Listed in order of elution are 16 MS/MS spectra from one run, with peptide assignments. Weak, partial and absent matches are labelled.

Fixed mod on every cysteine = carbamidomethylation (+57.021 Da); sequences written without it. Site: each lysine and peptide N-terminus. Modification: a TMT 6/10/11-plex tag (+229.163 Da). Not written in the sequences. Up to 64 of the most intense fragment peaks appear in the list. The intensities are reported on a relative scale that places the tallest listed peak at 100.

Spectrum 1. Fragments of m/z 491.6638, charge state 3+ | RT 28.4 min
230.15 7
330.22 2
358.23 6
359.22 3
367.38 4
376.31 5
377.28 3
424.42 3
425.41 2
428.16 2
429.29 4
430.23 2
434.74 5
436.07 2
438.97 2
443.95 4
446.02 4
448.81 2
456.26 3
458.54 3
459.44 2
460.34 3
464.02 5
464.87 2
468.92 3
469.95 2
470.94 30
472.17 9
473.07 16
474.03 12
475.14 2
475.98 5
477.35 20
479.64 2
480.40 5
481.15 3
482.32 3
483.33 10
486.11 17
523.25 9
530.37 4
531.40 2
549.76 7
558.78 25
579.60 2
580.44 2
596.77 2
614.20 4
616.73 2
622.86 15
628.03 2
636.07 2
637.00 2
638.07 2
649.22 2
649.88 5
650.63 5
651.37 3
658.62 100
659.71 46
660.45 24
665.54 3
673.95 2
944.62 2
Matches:
* QATPLKK, 0.95
Bond coverage: 4 of 6
Marked peaks:
| m/z | ion |
|---|---|
| 558.78 | y6^2 |
| 486.11 | parent-H2O^3 |
| 523.25 | y5^2 |
| 376.31 | y1 |
| 429.29 | b2 |
| 530.37 | b3 |
| 330.22 | a1 |

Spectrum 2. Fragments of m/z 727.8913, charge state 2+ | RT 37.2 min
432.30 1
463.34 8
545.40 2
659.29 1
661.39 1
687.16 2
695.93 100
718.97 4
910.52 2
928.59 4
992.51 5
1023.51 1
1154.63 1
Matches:
* AMINAM[+15.9949]DSK, 0.90
Bond coverage: 4 of 8
Marked peaks:
| m/z | ion |
|---|---|
| 463.34 | y2 |
| 992.51 | b7 |
| 718.97 | parent-H2O^2 |
| 545.40 | b3 |
| 910.52 | y6 |
| 432.30 | b2 |
| 1154.63 | y8 |

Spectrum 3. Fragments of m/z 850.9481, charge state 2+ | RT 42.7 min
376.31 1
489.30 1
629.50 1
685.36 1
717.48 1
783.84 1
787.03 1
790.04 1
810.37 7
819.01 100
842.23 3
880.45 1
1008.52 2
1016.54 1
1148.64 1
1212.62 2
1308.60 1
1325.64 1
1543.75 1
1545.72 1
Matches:
* CVNNYQGM[+15.9949]LK, 0.90
Bond coverage: 3 of 9
Marked peaks:
| m/z | ion |
|---|---|
| 842.23 | parent-H2O^2 |
| 1008.52 | b6 |
| 880.45 | b5 |
| 376.31 | y1 |
| 1325.64 | b9 |
| 1308.60 | b9-NH3 |

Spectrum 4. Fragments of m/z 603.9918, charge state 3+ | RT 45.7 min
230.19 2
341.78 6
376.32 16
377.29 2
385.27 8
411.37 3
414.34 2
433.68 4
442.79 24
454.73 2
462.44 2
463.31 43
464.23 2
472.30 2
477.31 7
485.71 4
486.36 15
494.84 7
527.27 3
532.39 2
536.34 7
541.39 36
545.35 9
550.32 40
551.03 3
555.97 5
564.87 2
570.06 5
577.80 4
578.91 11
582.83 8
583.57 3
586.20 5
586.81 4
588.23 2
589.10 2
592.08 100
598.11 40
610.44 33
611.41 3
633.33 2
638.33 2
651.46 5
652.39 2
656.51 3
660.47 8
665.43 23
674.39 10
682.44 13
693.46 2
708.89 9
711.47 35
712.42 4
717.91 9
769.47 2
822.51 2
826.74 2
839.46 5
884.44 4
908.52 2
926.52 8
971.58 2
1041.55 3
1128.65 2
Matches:
* IAMHSDSQTFSK, 0.99
Bond coverage: 10 of 11
Marked peaks:
| m/z | ion |
|---|---|
| 592.08 | b9-H2O^2 |
| 463.31 | y2 |
| 550.32 | b8^2 |
| 598.11 | parent-H2O^3 |
| 541.39 | b8-H2O^2 |
| 711.47 | y4 |
| 610.44 | y3 |
| 442.79 | b6^2 |
| 665.43 | b10-H2O^2 or b4-NH3 |
| 376.32 | y1 |
| 486.36 | b7^2 |
| 682.44 | b4 |
| 674.39 | b10^2 |
| 717.91 | b11^2 |
| 545.35 | b3 |
| 708.89 | b11-H2O^2 |
| 926.52 | y6 |
| 385.27 | b5^2 |
| 477.31 | b7-H2O^2 |
| 341.78 | b4^2 |
| 839.46 | y5 |
| 712.42 | y4 isotope |
| 884.44 | b6 |
| 611.41 | y3 isotope |
| 1041.55 | y7 |
| 527.27 | b3-H2O |
| 971.58 | b7 |
| 464.23 | y2 isotope |
| 693.46 | y4-H2O |
| 1128.65 | y8 |
| 377.29 | y1 isotope |
| 414.34 | b2 |
| 769.47 | b5 |

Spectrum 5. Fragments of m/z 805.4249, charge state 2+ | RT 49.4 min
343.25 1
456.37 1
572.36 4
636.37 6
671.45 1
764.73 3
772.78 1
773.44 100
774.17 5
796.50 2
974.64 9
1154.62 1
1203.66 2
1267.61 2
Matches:
* ILSQSTDSLNM[+15.9949]R, 0.90
Bond coverage: 4 of 11
Marked peaks:
| m/z | ion |
|---|---|
| 974.64 | b7 |
| 636.37 | y5 |
| 1267.61 | y11 |
| 343.25 | b1 |
| 456.37 | b2 |
| 671.45 | b4 |

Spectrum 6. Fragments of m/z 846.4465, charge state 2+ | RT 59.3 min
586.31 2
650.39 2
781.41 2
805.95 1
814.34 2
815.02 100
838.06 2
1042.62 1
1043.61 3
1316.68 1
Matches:
* M[+15.9949]SGEPIQTVESIR, 0.60
Marked peaks:
| m/z | ion |
|---|---|
| 650.39 | b4 |

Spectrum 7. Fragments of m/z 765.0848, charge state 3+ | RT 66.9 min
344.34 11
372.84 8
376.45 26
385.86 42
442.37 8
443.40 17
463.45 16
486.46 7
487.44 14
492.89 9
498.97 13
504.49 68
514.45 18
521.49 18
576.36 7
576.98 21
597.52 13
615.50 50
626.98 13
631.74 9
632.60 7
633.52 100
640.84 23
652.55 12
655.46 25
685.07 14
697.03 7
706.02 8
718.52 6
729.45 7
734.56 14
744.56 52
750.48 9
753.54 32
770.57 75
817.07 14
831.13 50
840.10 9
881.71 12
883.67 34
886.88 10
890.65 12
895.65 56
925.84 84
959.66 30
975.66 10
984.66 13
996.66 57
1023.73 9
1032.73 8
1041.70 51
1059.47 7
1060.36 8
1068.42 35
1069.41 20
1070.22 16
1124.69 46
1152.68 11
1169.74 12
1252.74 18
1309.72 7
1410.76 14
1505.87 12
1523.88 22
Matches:
* NVATFYAQQGTLHEQK, 0.99
Bond coverage: 14 of 15
Marked peaks:
| m/z | ion |
|---|---|
| 633.52 | y3 |
| 770.57 | y4 |
| 504.49 | y2 |
| 996.66 | b7 |
| 895.65 | b14^2 |
| 744.56 | b5-H2O |
| 1041.70 | y7 |
| 615.50 | b4 |
| 831.13 | b13^2 |
| 1124.69 | b8 |
| 385.86 | y4^2 |
| 883.67 | y5 |
| 753.54 | b12-H2O^2 or y4-NH3 |
| 959.66 | b15^2 |
| 376.45 | y1 |
| 655.46 | b10^2 |
| 1523.88 | b12 |
| 521.49 | y7^2 |
| 1252.74 | b9 |
| 514.45 | b3 |
| 443.40 | b2 |
| 463.45 | b6^2 |
| 734.56 | a5 |
| 1410.76 | b11 |
| 487.44 | y2-NH3 |
| 685.07 | y10^2 |
| 597.52 | b4-H2O |
| 498.97 | b7^2 |
| 984.66 | y6 |
| 626.98 | b9^2 |
| 1505.87 | b12-H2O |
| 881.71 | y13-H2O^2 |
| 890.65 | y13^2 |
| 1169.74 | y8 |
| 344.34 | b1 |
| 975.66 | y15^2 |
| 492.89 | y6^2 |
| 1023.73 | y7-H2O |
| 840.10 | y12^2 |
| 442.37 | y5^2 |
| 706.02 | b11^2 |
| 1309.72 | b10 |
| 576.36 | y8-H2O^2 |
| 697.03 | b11-H2O^2 |

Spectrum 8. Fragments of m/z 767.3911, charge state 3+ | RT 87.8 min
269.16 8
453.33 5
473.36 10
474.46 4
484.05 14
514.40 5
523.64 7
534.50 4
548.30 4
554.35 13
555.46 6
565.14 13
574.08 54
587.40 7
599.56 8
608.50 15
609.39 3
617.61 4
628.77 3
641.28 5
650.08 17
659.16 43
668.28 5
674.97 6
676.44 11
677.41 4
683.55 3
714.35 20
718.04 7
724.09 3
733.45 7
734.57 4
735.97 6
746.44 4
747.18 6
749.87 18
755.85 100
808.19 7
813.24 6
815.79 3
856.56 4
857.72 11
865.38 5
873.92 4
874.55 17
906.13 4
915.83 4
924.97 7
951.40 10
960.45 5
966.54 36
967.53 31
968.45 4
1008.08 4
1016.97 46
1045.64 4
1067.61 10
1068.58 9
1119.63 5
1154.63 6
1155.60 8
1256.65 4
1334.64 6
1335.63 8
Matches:
* GSSSQGPSQTSTPTDVTAIHL, 0.99
Bond coverage: 11 of 20
Marked peaks:
| m/z | ion |
|---|---|
| 574.08 | b10^2 |
| 1016.97 | b19^2 |
| 659.16 | b12-H2O^2 |
| 966.54 | y9 |
| 608.50 | b11-H2O^2 |
| 484.05 | y9^2 |
| 554.35 | y5 |
| 676.44 | b5 |
| 951.40 | b18-H2O^2 or b18-NH3^2 |
| 1067.61 | y10 |
| 269.16 | y2 |
| 733.45 | b6 |
| 1154.63 | y11 |
| 555.46 | y5 isotope |
| 1334.64 | b12 |
| 735.97 | y14^2 |
| 453.33 | y4 |
| 873.92 | b16^2 |
| 1045.64 | b9 |
| 548.30 | b4 |
| 534.50 | y10^2 |
| 677.41 | b5 isotope |
| 734.57 | b6 isotope |

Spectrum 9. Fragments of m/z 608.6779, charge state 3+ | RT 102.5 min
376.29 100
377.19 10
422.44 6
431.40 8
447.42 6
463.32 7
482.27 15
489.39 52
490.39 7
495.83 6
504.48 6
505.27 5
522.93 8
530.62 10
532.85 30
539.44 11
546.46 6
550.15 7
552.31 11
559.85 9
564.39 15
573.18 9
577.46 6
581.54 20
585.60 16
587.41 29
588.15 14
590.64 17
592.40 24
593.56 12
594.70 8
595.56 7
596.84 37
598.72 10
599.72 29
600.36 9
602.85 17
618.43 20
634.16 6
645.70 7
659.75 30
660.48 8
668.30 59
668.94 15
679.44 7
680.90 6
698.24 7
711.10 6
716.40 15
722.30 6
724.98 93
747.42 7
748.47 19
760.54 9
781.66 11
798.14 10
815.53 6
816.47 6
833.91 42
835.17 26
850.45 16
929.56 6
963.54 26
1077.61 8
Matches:
* IYTDQLNEEIK, 0.99
Bond coverage: 7 of 10
Marked peaks:
| m/z | ion |
|---|---|
| 376.29 | y1 |
| 724.98 | b10^2 |
| 668.30 | b9^2 |
| 489.39 | y2 |
| 963.54 | b6 |
| 618.43 | y3 |
| 602.85 | parent-H2O^3 |
| 850.45 | b5 |
| 482.27 | b6^2 |
| 552.31 | y7^2 |
| 539.44 | b7^2 |
| 377.19 | y1 isotope |
| 600.36 | y3-H2O or y8-H2O^2 |
| 1077.61 | b7 |
| 431.40 | y5^2 |
| 747.42 | y4 |
| 490.39 | y2 isotope |
| 722.30 | b4 |

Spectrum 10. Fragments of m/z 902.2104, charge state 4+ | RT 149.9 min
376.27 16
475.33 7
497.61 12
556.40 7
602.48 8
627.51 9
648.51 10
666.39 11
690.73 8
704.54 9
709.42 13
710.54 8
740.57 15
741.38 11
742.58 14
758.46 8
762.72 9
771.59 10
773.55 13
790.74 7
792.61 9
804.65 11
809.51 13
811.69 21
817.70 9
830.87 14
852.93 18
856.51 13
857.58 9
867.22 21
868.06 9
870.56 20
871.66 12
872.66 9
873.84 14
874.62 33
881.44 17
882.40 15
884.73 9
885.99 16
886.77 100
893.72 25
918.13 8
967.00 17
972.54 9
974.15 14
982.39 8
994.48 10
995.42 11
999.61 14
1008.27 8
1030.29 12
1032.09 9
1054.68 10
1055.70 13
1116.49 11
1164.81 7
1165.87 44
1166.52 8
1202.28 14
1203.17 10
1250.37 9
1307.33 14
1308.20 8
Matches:
* GVM[+15.9949]TTGSDIGFSVIQAHDVQNPLHFGEM[+15.9949]K, 0.90
Bond coverage: 10 of 28
Marked peaks:
| m/z | ion |
|---|---|
| 376.27 | y1 |
| 1202.28 | b21^2 |
| 1307.33 | b23^2 |
| 974.15 | b17^2 |
| 856.51 | y5 |
| 709.42 | y4 |
| 994.48 | b8 |
| 792.61 | b6 |
| 1250.37 | y20^2 |
| 602.48 | y8^2 |
| 1164.81 | b10 |

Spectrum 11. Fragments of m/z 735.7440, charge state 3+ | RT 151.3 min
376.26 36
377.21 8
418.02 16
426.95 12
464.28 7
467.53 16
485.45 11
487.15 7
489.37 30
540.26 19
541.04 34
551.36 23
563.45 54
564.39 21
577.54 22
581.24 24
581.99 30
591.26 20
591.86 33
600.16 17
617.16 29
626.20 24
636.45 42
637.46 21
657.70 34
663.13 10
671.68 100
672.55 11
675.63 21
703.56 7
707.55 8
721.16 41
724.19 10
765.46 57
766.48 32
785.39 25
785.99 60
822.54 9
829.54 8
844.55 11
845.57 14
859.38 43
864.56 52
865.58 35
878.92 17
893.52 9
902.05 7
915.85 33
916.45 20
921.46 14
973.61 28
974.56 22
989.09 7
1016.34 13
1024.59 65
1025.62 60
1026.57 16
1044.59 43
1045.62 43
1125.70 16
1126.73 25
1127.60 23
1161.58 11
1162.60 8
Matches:
* YAVPALEAHCVEFLK, 0.99
Bond coverage: 11 of 14
Marked peaks:
| m/z | ion |
|---|---|
| 671.68 | b10^2 |
| 1024.59 | y6 |
| 765.46 | y4 |
| 563.45 | b3 |
| 864.56 | y5 |
| 859.38 | b13^2 |
| 1044.59 | b8 |
| 636.45 | y3 |
| 721.16 | b11^2 |
| 376.26 | y1 |
| 865.58 | y5 isotope |
| 915.85 | b14^2 |
| 766.48 | y4 isotope |
| 489.37 | y2 |
| 617.16 | y8^2 |
| 973.61 | b7 |
| 785.39 | b12^2 |
| 581.24 | y7^2 |
| 974.56 | b7 isotope |
| 564.39 | b3 isotope |
| 637.46 | y3 isotope |
| 591.26 | b9^2 |
| 1161.58 | y7 |
| 844.55 | b6 |
| 1162.60 | y7 isotope |
| 377.21 | y1 isotope |
| 703.56 | a5 |
| 487.15 | b7^2 |
| 464.28 | b2 |

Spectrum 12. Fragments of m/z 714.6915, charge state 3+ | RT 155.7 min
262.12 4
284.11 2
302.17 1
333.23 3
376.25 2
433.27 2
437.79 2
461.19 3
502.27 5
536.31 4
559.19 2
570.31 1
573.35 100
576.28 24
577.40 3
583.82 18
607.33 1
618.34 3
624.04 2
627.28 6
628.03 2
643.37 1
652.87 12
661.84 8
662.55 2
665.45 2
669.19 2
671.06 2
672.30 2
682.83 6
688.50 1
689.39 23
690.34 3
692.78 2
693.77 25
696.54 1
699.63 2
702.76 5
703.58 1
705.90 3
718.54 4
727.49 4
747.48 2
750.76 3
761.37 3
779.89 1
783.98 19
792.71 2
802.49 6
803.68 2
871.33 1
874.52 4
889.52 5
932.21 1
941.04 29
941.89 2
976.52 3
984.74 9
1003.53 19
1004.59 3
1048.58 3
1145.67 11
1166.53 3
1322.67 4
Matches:
* LCEELEYSSLLDQASR, 0.99
Bond coverage: 12 of 15
Marked peaks:
| m/z | ion |
|---|---|
| 941.04 | b14^2 |
| 576.28 | y5 |
| 689.39 | y6 |
| 783.98 | b11^2 |
| 1003.53 | b6 |
| 583.82 | b7^2 |
| 984.74 | b15^2 |
| 661.84 | b9-H2O^2 |
| 802.49 | y7 |
| 627.28 | b8^2 |
| 889.52 | y8 |
| 718.54 | b10-H2O^2 |
| 727.49 | b10^2 |
| 1322.67 | b9-H2O |
| 262.12 | y2 |
| 874.52 | b5 |
| 761.37 | b4 |
| 976.52 | y9 |
| 690.34 | y6 isotope |
| 618.34 | b8-H2O^2 |
| 1166.53 | b7 |
| 461.19 | y4 |
| 333.23 | y3 |
| 1004.59 | b6 isotope |
| 577.40 | y5 isotope |
| 803.68 | y7 isotope |

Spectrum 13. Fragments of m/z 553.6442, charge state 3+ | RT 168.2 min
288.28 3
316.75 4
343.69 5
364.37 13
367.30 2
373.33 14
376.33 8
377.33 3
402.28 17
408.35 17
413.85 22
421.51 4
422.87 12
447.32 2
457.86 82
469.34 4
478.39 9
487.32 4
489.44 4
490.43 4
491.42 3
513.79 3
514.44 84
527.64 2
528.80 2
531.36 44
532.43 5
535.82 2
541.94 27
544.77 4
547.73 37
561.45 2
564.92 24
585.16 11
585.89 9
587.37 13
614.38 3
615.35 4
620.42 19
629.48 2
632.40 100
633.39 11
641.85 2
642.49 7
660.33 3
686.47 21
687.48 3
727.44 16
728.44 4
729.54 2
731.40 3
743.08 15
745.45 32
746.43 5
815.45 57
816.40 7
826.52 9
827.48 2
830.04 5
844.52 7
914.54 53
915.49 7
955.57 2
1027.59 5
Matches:
* LDEVEVLTENLR, 0.99
Bond coverage: 9 of 11
Marked peaks:
| m/z | ion |
|---|---|
| 632.40 | y5 |
| 514.44 | b7^2 |
| 457.86 | b6^2 |
| 815.45 | b5 |
| 914.54 | b6 |
| 531.36 | y4 |
| 547.73 | parent-H2O^3 |
| 745.45 | y6 |
| 564.92 | b8^2 |
| 413.85 | y7-H2O^2 |
| 686.47 | b4 |
| 620.42 | b9-H2O^2 |
| 402.28 | y3 |
| 408.35 | b5^2 |
| 727.44 | y6-H2O |
| 743.08 | b11^2 |
| 373.33 | y6^2 |
| 587.37 | b3 |
| 364.37 | y6-H2O^2 |
| 422.87 | y7^2 |
| 633.39 | y5 isotope |
| 826.52 | y7-H2O |
| 478.39 | y8-H2O^2 |
| 915.49 | b6 isotope |
| 816.40 | b5 isotope |
| 844.52 | y7 |
| 1027.59 | b7 |
| 746.43 | y6 isotope |
| 532.43 | y4 isotope |
| 487.32 | y8^2 |
| 316.75 | y5^2 |
| 615.35 | y5-NH3 |
| 288.28 | y2 |
| 614.38 | y5-H2O |
| 687.48 | b4 isotope |
| 629.48 | b9^2 |

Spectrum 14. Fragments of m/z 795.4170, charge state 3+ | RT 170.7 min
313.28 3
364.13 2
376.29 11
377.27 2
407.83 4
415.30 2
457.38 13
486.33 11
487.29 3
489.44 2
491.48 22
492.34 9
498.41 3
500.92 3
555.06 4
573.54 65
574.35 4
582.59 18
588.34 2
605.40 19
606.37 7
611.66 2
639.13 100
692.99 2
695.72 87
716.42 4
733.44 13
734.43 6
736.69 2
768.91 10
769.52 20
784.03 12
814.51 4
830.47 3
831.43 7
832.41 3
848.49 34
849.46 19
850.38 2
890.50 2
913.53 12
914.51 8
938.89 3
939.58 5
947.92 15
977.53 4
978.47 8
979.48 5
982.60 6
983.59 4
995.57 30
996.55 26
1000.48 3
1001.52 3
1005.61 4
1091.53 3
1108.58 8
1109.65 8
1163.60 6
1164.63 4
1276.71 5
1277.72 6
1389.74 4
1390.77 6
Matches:
* NAAPCAVSYLLFDQNDK, 0.99
Bond coverage: 13 of 16
Marked peaks:
| m/z | ion |
|---|---|
| 639.13 | b10^2 |
| 695.72 | b11^2 |
| 573.54 | b9-H2O^2 |
| 848.49 | y5 |
| 995.57 | y6 |
| 491.48 | y2 |
| 605.40 | y3 |
| 849.46 | y5 isotope |
| 582.59 | b9^2 |
| 947.92 | b15^2 |
| 733.44 | y4 |
| 457.38 | b7^2 |
| 913.53 | b7 |
| 486.33 | b3 |
| 376.29 | y1 |
| 768.91 | b12^2 |
| 492.34 | y2 isotope |
| 978.47 | y6-NH3 |
| 1108.58 | y7 |
| 914.51 | b7 isotope |
| 831.43 | y5-NH3 |
| 606.37 | y3 isotope |
| 982.60 | b8-H2O |
| 734.43 | y4 isotope |
| 1163.60 | b9 |
| 1276.71 | b10 |
| 979.48 | y6-NH3 isotope |
| 1164.63 | b9 isotope |
| 1389.74 | b11 |
| 814.51 | b6 |
| 716.42 | y4-NH3 |
| 983.59 | b8-H2O isotope |
| 977.53 | y6-H2O |
| 498.41 | y6^2 |
| 832.41 | y5-NH3 isotope |
| 487.29 | b3 isotope |
| 830.47 | y5-H2O |
| 1000.48 | b8 |
| 500.92 | b8^2 |
| 890.50 | b14^2 |
| 415.30 | b2 |
| 588.34 | y3-NH3 |
| 377.27 | y1 isotope |

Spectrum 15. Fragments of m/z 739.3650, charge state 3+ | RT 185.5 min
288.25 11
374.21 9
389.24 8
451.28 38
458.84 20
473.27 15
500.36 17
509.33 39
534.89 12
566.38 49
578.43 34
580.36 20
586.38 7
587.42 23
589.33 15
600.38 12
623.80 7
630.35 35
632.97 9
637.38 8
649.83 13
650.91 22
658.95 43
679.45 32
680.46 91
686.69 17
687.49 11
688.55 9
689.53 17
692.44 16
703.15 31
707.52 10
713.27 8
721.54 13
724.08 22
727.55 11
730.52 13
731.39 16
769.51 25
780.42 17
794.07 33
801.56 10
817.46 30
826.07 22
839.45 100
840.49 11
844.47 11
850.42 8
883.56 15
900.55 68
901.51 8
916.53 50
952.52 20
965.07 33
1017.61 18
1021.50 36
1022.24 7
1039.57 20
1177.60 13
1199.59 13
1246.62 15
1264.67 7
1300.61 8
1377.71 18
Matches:
* SLEEEVTCSICLDYLR, 0.99
Bond coverage: 11 of 15
Marked peaks:
| m/z | ion |
|---|---|
| 839.45 | y6 |
| 680.46 | b10-H2O^2 |
| 916.53 | b6 |
| 566.38 | y4 |
| 509.33 | b7^2 |
| 451.28 | y3 |
| 1021.50 | b15^2 |
| 965.07 | b14^2 |
| 679.45 | y5 |
| 817.46 | b5 |
| 769.51 | b11^2 |
| 650.91 | y10^2 |
| 826.07 | b12^2 |
| 1039.57 | y8 |
| 580.36 | b8-H2O^2 |
| 952.52 | y7 |
| 1377.71 | b10 |
| 1017.61 | b7 |
| 689.53 | b10^2 |
| 1246.62 | b9-H2O |
| 883.56 | b13^2 |
| 589.33 | b8^2 |
| 1199.59 | y9 |
| 1177.60 | b8 |
| 600.38 | y9^2 |
| 288.25 | y2 |
| 840.49 | y6 isotope |
| 632.97 | b9^2 |
| 1300.61 | y10 |
| 1264.67 | b9 |
| 623.80 | b9-H2O^2 |

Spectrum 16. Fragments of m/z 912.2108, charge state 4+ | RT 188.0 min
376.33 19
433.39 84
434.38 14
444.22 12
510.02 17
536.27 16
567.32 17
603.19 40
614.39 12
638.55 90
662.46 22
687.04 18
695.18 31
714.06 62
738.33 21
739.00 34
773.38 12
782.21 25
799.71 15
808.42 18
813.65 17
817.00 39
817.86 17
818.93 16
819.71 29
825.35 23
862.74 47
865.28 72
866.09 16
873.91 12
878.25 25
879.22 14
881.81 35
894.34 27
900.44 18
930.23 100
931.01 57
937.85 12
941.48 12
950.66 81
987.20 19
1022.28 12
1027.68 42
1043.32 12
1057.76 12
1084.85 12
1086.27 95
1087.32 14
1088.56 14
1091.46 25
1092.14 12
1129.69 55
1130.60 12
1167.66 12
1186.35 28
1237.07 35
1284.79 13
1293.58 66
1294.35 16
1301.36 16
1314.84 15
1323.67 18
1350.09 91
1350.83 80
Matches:
* LFQVSTLDAALSGTLSGVEGFTSQEDQEMLSR, 0.90
Bond coverage: 7 of 31
Marked peaks:
| m/z | ion |
|---|---|
| 1086.27 | y20^2 |
| 950.66 | y17^2 |
| 1129.69 | y21^2 |
| 1186.35 | y22^2 |
| 878.25 | y7 or y15^2 |
| 662.46 | y11^2 |
| 1323.67 | y11 |
| 1314.84 | y25^2 |
| 1057.76 | y19^2 |

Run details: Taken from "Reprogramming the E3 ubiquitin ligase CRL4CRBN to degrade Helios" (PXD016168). Species of origin: Homo sapiens. Sample conditions: run type: fraction series; strain: Jurkat; material: cells; health: T-cell acute lymphoblastic leukemia cell line; time: 4 hours; tmt channels: vehicle (DMSO) x3, ALV1 1 µM, ALV2 1 µM; fraction: 9. The peptides come from proteins digested with trypsin. The instrument in this experiment was Orbitrap Fusion Lumos; ions were fragmented by CID. Low-resolution MS/MS; allow 0.5 m/z on fragment masses.